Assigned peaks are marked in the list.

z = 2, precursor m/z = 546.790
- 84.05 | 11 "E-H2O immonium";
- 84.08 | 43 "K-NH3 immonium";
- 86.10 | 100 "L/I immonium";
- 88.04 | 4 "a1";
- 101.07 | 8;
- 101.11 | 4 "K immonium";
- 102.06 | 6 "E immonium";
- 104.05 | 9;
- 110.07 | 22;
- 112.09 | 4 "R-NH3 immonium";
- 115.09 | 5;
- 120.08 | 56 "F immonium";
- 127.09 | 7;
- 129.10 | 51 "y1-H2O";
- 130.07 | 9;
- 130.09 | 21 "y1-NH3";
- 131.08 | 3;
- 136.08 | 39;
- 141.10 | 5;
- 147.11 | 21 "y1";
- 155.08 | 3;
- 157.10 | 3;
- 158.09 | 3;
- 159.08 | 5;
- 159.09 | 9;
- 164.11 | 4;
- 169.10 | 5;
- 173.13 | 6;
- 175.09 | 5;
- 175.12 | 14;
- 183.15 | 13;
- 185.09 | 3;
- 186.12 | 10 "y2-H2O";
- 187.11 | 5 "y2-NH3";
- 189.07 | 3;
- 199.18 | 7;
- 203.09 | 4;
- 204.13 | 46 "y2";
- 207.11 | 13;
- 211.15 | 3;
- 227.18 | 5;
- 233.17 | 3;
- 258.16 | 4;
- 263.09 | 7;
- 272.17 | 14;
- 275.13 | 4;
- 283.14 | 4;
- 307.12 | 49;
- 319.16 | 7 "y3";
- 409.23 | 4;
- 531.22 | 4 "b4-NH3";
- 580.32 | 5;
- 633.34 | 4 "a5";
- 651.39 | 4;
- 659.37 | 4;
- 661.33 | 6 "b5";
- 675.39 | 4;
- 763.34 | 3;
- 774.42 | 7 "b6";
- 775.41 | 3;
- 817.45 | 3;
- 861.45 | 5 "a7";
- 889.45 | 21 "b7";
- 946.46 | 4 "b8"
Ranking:
- (+27.99)-SFREILDGK (likely, 70%)
- S(+27.99)FREILDGK (unlikely, 5%)
- another sequence or form (unlikely, 25%)
These differ only in where the modification sits.
Neutral mass: 1091.565 Da

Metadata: The biological source of the sample is Nitrospira moscoviensis. The sample: strain: M-1; genome: NZ_CP011801.1; material: cells; medium: NOB mineral salts medium with nitrite; setting: membrane bioreactor, steady state; extract: membrane protein fraction (DDM solubilised). Protease used: trypsin. Measurements were performed with Q Exactive as the instrument.